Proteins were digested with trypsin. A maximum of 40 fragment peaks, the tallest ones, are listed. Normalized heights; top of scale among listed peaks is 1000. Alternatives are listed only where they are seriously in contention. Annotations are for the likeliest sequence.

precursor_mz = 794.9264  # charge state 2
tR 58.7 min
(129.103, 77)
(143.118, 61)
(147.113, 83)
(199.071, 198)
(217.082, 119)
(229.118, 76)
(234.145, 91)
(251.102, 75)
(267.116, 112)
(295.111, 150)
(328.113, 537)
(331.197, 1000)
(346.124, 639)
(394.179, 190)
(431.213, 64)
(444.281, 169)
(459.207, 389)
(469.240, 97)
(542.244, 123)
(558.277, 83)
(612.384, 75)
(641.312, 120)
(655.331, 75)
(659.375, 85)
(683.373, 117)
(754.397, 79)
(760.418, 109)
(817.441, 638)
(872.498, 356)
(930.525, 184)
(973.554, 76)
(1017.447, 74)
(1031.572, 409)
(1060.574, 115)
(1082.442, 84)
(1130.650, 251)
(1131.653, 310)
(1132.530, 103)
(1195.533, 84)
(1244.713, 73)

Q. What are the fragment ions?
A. y1 (147.113); y2 (234.145); y3 (331.197); y4 (444.281); y7 (659.375); y8 (760.418); y9 (817.441); y10 (930.525); y11 (1031.572); y12 (1130.650); b2 (217.082); b3 (346.124); b4 (459.207); b5 (558.277); y1-H2O (129.103); b2-H2O (199.071); b3-H2O (328.113); b6-H2O (641.312); b7-H2O (754.397); a4 (431.213); y12+i (1131.653)

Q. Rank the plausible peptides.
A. DTEIVTLGTGSALPSK
Estimated probability: 99%
Runners-up: none found

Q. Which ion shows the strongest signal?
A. What appears at m/z 331.197 is y3, namely the last 3 residues (PSK), charge 1+.

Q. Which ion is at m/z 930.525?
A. The ion y10 gives the peak at m/z 930.525; it corresponds to the last 10 residues (LGTGSALPSK), charge 1+.

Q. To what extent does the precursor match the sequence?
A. Taking 794.9251 as the calculated m/z, the error equals +1.7 ppm.

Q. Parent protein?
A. ribonuclease Z (SMACR_05302, A0A8S9A0I5), residues 765 to 780.